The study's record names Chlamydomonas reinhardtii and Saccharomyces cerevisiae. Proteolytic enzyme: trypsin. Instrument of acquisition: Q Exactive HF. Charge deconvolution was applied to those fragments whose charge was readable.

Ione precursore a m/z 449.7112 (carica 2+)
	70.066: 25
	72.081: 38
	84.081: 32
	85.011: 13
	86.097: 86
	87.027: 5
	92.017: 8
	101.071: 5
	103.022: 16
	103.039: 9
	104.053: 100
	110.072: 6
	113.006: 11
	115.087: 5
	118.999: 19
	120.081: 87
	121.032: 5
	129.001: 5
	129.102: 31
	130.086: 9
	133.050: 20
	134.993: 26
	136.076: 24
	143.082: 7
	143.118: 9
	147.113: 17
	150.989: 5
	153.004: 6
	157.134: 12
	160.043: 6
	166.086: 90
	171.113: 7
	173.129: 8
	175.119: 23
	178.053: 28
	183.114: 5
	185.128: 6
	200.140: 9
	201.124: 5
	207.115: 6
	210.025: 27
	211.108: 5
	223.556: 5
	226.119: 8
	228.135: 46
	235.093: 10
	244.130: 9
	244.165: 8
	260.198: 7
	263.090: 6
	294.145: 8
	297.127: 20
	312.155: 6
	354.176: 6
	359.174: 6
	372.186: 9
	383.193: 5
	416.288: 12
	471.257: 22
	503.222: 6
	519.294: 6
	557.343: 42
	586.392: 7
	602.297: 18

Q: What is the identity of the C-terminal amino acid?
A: Phenylalanine [F].

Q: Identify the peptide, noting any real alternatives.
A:
* DKQVMMF (0.95)

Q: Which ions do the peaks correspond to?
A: 72.08 is immonium V; 84.08 is immonium K-NH3; 101.07 is immonium Q; 104.05 is immonium M; 120.08 is immonium F; 166.09 is y1; 226.12 is b2-H2O; 244.13 is b2; 297.13 is y2; 354.18 is b3-H2O; 359.17 is int. QVM; 372.19 is b3; 471.26 is b4; 602.30 is b5